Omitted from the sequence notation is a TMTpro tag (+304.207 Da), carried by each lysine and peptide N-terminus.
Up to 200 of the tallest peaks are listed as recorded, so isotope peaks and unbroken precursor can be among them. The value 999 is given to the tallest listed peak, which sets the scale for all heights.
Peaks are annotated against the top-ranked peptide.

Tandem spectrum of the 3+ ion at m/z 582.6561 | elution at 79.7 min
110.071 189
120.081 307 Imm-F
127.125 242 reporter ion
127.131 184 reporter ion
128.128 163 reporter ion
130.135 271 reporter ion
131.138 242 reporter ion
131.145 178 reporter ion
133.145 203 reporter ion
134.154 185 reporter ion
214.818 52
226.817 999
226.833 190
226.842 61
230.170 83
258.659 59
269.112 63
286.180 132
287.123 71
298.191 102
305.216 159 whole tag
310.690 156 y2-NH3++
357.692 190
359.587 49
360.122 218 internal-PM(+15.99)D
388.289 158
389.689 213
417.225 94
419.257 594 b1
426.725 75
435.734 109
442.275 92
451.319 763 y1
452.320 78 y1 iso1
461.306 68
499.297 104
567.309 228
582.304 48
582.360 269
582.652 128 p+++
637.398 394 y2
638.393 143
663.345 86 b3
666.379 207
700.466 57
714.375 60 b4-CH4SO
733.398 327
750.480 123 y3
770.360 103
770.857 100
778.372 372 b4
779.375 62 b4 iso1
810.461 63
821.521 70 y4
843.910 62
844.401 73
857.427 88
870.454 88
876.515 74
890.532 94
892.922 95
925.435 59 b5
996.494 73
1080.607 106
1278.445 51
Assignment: NPM(+15.99)DFALWK
How sure: firm
Theoretical neutral mass: 1744.9468 Da
Bonds covered: 7 of 8
Protein match: Cysteine--tRNA ligase (cysS, Q6MKR7)
Measured neutral mass: 1744.946 Da

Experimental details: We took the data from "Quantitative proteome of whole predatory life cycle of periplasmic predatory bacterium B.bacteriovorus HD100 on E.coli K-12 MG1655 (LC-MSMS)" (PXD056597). The sample comes from Bdellovibrio bacteriovorus HD100. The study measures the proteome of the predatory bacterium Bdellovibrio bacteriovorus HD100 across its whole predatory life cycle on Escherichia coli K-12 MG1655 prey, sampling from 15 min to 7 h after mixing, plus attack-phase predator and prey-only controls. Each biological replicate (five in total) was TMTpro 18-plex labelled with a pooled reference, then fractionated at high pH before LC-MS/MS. Recorded for this sample: strain: HD100 and K-12 MG1655; material: cell pellet; genotype: wild type; medium: Ca/HEPES buffer. The protein sample was treated with trypsin for digestion. The measurements were made on Orbitrap Fusion Lumos.